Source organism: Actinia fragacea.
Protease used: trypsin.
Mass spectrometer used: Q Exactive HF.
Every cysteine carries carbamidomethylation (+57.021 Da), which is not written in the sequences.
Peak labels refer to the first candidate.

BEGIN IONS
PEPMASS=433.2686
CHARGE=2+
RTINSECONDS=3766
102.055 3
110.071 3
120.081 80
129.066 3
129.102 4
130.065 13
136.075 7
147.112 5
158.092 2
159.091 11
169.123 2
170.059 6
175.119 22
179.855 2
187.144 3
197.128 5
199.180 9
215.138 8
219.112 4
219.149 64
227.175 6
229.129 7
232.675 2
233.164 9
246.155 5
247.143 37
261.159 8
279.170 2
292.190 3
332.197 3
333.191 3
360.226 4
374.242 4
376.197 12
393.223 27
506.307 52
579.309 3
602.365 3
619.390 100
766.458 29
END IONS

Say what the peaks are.
y5 619.390, imm(F) 120.081, a2 219.149, y4 506.307, b2 247.143, y6 766.458, y3 393.223, y1 175.119, y3-NH3 376.197, internal-LI-CO 199.180, internal-FL-CO 233.164, internal-FL 261.159, y2-NH3 229.129, internal-LI 227.175, y2 246.155, b3 360.226, internal-FA 219.112, internal-FLI 374.242, internal-IFA 332.197, b5-H2O 602.365, y1-NH3 158.092

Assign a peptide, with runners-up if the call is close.
VFLIFAR [0.99]

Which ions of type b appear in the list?
b2 and b3.

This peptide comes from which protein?
Ferric-chelate reductase 1-like (LOC116287941, A0A6P8H4P4, Actinia tenebrosa), residues 497 to 503.

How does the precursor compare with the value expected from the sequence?
Expected m/z 433.2684; deviation +0.6 ppm.